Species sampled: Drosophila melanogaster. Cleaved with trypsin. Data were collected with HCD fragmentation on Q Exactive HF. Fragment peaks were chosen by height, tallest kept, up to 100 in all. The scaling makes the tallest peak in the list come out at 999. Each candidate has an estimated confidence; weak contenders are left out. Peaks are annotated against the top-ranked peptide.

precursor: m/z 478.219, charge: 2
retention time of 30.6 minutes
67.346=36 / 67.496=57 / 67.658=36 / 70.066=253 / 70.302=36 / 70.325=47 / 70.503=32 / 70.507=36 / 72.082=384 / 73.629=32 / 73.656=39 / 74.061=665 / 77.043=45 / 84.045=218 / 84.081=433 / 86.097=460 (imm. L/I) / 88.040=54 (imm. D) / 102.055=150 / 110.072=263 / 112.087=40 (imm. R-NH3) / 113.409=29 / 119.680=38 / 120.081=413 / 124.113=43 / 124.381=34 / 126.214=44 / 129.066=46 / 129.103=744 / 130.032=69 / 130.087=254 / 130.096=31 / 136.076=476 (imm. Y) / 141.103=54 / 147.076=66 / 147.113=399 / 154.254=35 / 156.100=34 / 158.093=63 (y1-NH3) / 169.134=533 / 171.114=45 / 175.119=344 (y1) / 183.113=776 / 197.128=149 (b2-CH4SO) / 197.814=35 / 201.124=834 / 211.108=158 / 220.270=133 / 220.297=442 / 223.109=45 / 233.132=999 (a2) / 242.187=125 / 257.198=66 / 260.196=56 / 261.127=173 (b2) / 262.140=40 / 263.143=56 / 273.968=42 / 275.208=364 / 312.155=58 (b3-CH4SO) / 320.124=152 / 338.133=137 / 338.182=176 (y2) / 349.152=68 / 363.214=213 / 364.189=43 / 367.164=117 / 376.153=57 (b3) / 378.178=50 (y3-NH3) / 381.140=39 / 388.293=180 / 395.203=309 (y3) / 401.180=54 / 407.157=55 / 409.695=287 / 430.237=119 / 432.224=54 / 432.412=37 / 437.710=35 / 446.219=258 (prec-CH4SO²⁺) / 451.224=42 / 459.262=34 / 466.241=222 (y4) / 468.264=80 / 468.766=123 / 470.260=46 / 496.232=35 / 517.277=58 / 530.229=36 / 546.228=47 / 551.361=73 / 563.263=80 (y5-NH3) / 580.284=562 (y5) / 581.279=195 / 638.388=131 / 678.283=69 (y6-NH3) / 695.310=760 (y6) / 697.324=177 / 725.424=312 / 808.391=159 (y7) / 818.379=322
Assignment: M(ox)LDNAGYR
Assignment confidence: 99%
Runners-up: nothing close
Molecular formula: C39H62N12O14S | Calculated mass: 954.4229 Da | Cleavages seen: 7 of 7 | Precursor neutral mass: 954.423 Da